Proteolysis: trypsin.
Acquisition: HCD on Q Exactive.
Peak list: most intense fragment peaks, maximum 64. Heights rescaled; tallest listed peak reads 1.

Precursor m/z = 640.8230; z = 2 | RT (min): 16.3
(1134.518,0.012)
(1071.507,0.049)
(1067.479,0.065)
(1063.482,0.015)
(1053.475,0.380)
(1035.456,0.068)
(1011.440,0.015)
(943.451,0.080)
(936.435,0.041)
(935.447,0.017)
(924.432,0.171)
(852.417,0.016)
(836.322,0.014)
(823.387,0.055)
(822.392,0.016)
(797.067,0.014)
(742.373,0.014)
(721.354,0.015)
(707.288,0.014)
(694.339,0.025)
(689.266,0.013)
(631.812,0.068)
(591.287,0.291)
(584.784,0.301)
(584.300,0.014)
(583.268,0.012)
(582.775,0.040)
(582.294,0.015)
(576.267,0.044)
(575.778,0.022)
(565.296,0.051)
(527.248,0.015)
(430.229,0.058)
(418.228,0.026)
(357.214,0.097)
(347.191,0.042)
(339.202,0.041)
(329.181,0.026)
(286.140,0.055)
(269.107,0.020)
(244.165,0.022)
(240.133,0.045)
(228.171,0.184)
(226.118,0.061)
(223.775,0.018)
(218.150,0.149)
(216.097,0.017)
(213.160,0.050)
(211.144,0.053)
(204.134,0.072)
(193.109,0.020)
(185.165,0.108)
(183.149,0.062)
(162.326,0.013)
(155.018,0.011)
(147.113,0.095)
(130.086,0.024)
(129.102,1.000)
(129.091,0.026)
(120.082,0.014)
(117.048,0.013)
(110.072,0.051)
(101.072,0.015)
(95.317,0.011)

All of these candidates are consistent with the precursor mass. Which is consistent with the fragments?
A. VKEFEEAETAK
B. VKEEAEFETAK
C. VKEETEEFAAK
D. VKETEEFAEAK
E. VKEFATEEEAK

The answer is D. Matching the b and y ions to the spectrum gives 10 for A, 10 for B, 12 for C, 15 for D and 11 for E.

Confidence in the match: 99%
Peak labels:
Imm-F	120.08
y1-18	129.10
y1-17	130.09
y1	147.11
b2-17	211.14
y2	218.15
b2	228.17
y3-18	329.18
b3-18	339.20
y3	347.19
b3	357.21
y4	418.23
y9(2+)	527.25
y5	565.30
y10-17(2+)	582.78
y10(2+)	591.29
precursor-18(2+)	631.81
y6	694.34
y7	823.39
y8	924.43
y9-18	1035.46
y9	1053.48
b9	1063.48
b10	1134.52